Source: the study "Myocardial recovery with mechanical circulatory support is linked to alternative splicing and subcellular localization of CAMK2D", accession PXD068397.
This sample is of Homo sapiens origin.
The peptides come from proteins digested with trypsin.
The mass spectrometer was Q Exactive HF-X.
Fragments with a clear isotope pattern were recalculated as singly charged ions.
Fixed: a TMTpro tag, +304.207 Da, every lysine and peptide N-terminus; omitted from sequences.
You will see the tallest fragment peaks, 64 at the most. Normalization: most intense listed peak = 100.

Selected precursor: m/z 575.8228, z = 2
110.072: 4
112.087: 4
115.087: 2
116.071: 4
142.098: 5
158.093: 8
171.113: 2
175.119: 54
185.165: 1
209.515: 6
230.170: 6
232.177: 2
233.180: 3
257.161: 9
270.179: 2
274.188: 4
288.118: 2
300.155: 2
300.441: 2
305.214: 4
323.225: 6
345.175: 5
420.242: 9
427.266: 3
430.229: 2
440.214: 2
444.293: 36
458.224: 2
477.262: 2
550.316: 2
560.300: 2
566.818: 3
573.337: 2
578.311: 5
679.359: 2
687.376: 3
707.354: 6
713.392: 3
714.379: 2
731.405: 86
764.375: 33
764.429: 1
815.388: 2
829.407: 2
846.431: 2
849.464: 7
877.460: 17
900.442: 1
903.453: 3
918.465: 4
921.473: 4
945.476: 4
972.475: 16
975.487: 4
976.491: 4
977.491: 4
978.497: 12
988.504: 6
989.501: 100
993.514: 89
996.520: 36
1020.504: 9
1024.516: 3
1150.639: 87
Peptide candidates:
  DGTEGLVR	very strong, 99%
PTMs: only the fixed ones | Formula: C42[13C]7H84N12[15N]2O17 | Precursor error: -0.3 ppm | Matched intensity: 52% | Protein match: ATP synthase F(1) complex subunit beta, mitochondrial (ATP5F1B, P06576) | Residues: 114-121 | Organism: Homo sapiens | Measured neutral mass: 1149.631 Da | Order taken from the database: none
Assignments:
175.119	y1
274.188	y2
444.293	y4
573.337	y5
731.405	y7
420.242	b1
477.262	b2
578.311	b3
707.354	b4
764.375	b5
877.460	b6
158.093	y1-NH3
257.161	y2-NH3
427.266	y4-NH3
713.392	y7-H2O
714.379	y7-NH3
560.300	b3-H2O
550.316	a3
679.359	a4
849.464	a6
566.818	p-H2O 2+
1150.639	p
288.118	int GTE
300.155	int EGL
112.087	Imm-R-NH3
305.214	whole tag